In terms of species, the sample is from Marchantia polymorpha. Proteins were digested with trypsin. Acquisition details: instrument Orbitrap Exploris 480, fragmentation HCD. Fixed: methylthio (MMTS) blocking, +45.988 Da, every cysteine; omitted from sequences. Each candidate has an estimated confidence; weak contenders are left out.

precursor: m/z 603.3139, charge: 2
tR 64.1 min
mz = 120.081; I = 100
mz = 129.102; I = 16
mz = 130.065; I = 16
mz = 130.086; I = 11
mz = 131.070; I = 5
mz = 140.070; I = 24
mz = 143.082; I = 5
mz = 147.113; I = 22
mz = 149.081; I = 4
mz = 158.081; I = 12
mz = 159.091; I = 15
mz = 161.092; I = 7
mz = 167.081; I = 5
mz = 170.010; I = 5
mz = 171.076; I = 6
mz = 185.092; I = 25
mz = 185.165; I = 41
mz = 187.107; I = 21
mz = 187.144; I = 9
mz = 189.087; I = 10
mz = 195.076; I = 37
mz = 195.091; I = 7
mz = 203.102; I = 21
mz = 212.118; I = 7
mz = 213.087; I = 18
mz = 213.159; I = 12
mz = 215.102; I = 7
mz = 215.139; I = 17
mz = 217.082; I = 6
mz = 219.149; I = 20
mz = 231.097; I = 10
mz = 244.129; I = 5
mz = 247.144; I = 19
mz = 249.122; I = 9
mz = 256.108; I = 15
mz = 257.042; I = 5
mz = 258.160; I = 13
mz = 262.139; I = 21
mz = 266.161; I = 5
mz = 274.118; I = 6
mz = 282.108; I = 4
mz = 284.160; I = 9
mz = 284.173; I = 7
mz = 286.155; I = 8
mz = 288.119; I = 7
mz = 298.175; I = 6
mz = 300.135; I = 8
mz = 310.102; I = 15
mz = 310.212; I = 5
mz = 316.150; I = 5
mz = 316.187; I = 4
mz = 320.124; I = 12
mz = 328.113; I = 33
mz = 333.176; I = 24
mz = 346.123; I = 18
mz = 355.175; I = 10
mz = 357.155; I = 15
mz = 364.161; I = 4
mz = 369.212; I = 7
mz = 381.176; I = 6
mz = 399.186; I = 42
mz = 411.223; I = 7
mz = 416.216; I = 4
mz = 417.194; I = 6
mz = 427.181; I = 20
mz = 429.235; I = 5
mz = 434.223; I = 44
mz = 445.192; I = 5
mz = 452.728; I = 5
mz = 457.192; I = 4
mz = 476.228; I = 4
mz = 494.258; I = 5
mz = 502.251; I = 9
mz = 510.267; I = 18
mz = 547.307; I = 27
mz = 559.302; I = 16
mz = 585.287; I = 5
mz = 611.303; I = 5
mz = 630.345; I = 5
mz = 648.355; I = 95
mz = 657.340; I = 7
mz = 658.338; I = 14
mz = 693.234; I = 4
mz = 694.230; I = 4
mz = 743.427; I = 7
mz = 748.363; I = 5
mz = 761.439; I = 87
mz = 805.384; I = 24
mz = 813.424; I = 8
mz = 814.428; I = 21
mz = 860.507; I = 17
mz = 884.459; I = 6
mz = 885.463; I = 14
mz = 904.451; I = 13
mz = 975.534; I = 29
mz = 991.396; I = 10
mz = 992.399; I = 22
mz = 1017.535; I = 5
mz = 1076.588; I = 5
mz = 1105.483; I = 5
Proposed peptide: ETDVITLTADK (confidence 0.99)
Monoisotopic mass: 1204.6187 Da; Source protein: Uncharacterized protein (MARPO_0081s0068, A0A2R6WKH0); Protein positions: 2260-2270; Observed mass: 1204.613 Da; Stretches of unproven order: none
Interpreted peaks:
147.11,y1
262.14,y2
333.18,y3
434.22,y4
547.31,y5
648.36,y6
761.44,y7
860.51,y8
975.53,y9
1076.59,y10
231.10,b2
346.12,b3
445.19,b4
129.10,y1-H2O
130.09,y1-NH3
244.13,y2-H2O
316.15,y3-NH3
416.22,y4-H2O
417.19,y4-NH3
630.35,y6-H2O
743.43,y7-H2O
213.09,b2-H2O
328.11,b3-H2O
427.18,b4-H2O
203.10,a2
288.12,internal-TAD
298.18,internal-TLT-H2O
316.19,internal-TLT
429.24,internal-TDVI